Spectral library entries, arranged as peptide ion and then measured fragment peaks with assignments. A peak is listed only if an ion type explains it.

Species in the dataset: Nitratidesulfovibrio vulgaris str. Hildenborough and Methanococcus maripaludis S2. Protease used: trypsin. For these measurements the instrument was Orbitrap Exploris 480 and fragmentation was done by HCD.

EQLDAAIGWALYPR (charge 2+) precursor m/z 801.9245
101.071 | 289 Q immonium
102.055 | 812 a1
136.076 | 652 Y immonium
159.093 | 316 W immonium
175.120 | 993 y1
201.124 | 417 int. LD-CO
229.118 | 540 int. LD
240.099 | 2764 b2-H2O
241.080 | 580 b2-NH3
255.146 | 402 y2-NH3
258.110 | 3115 b2
272.173 | 2417 y2
300.156 | 774 int. LDA
353.184 | 1128 b3-H2O
357.179 | 298 int. QLD
371.194 | 1026 b3
435.237 | 1853 y3
468.210 | 2339 b4-H2O
539.248 | 2150 b5-H2O
548.322 | 859 y4
557.256 | 451 b5
610.285 | 1181 b6-H2O
619.360 | 1982 y5
628.294 | 983 b6
805.439 | 1802 y6
862.461 | 10000 y7
975.546 | 5298 y8
1046.583 | 4529 y9
1117.621 | 2915 y10
1232.648 | 4006 y11
1345.732 | 2959 y12
ID confidence: almost certain

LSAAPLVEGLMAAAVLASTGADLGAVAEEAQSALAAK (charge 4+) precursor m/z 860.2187
129.103 | 2095 y1-H2O
130.087 | 837 y1-NH3
143.082 | 1140 int. AA
147.114 | 1652 y1
201.125 | 1021 b2
218.151 | 1769 y2
230.116 | 818 int. SAA
254.151 | 2245 b3-H2O
272.162 | 1900 b3
289.188 | 3021 y3
315.204 | 1129 a4
343.199 | 4264 b4
402.274 | 1439 y4
473.312 | 1442 y5
553.334 | 969 b6
560.340 | 2805 y6
652.401 | 1576 b7
688.401 | 2846 y7
759.442 | 3498 y8
838.472 | 1039 b9
888.482 | 3705 y9
930.474 | 1074 y20^2
951.546 | 1700 b10
1017.532 | 5311 y10
1022.541 | 840 y22^2
1082.580 | 1133 b11
1088.565 | 10000 y11
1187.631 | 3795 y12
1258.677 | 977 y13
1295.703 | 2366 b14
1315.692 | 3697 y14
1394.776 | 1025 b15
ID confidence: almost certain

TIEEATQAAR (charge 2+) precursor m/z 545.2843
101.071 | 484 Q immonium
102.056 | 126 E immonium
175.120 | 751 y1
187.145 | 8854 a2
215.140 | 2169 b2
231.099 | 158 int. EE-CO
241.083 | 172 int. EE-H2O
243.135 | 175 int. IE
246.157 | 252 y2
259.094 | 246 int. EE
273.655 | 108 y5^2
312.120 | 176 int. EEA-H2O
317.191 | 470 y3
330.130 | 137 int. EEA
344.181 | 461 b3
428.227 | 132 y4-NH3
429.214 | 141 y8-H2O^2
445.254 | 618 y4
473.228 | 202 b4
536.280 | 101 p-H2O^2
617.340 | 2358 y6
728.368 | 167 y7-H2O
746.383 | 2834 y7
857.415 | 981 y8-H2O
858.404 | 366 y8-NH3
875.426 | 10000 y8
988.519 | 142 y9
ID confidence: almost certain

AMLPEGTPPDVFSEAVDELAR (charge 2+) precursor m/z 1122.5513
120.081 | 756 F immonium
175.091 | 869 a2
175.119 | 780 y1
199.108 | 500 int. TP
203.086 | 1898 b2
227.104 | 1212 int. PE
284.125 | 1148 int. PEG
316.170 | 746 b3
385.173 | 2433 int. PEGT
488.287 | 1246 y4
603.305 | 473 y5
672.345 | 1250 a7
682.327 | 1351 b7-H2O
685.347 | 581 y6-NH3
700.335 | 1570 b7
702.371 | 492 y6
772.888 | 10000 y14^2
843.415 | 399 y16-NH3^2
902.441 | 710 y8
955.961 | 1161 y18-H2O^2
956.464 | 1702 y18-NH3^2
964.971 | 3631 y18^2
965.471 | 5191 y18^2+i
989.501 | 1018 y9
1012.494 | 537 y19-H2O^2
1021.503 | 555 y19^2
1022.012 | 1096 y19^2+i
1113.547 | 508 p-H2O^2
1136.564 | 1726 y10
1235.616 | 964 y11
1332.656 | 631 y12-H2O
1350.680 | 636 y12
1447.732 | 1388 y13
1544.765 | 7000 y14
1702.814 | 514 y16
ID confidence: almost certain

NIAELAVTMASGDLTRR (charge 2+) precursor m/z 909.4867
175.120 | 2793 y1
200.140 | 2506 a2
228.135 | 2371 b2
299.173 | 1504 b3
314.171 | 634 int. IAE
428.215 | 3234 b4
524.274 | 473 b5-NH3
541.301 | 1488 b5
545.355 | 4396 y4
554.283 | 494 y10^2
595.314 | 1137 b6-NH3
603.815 | 514 y11^2
612.338 | 1981 b6
694.378 | 473 b7-NH3
695.879 | 2045 y13^2
700.378 | 526 y6-NH3
711.407 | 1246 b7
760.409 | 686 y14^2
787.407 | 845 y7-NH3
795.921 | 1953 y15^2
812.448 | 485 b8
852.468 | 650 y16^2
857.458 | 577 y8-H2O
858.450 | 1018 y8-NH3
875.467 | 820 y8
900.484 | 4162 p-H2O^2
900.974 | 10000 p-NH3^2
925.487 | 479 b9-H2O
989.478 | 919 y9-NH3
1006.511 | 878 y9
1014.531 | 560 b10
1089.558 | 645 y10-H2O
1090.535 | 2668 y10-NH3
1107.565 | 1876 y10
1189.603 | 1686 y11-NH3
1206.635 | 1328 y11
1260.643 | 1641 y12-NH3
1273.605 | 496 b13
1277.671 | 1195 y12
1373.728 | 632 y13-NH3
1390.755 | 506 y13
1502.762 | 499 y14-NH3
1573.826 | 546 y15-NH3
1643.864 | 862 b16
ID confidence: almost certain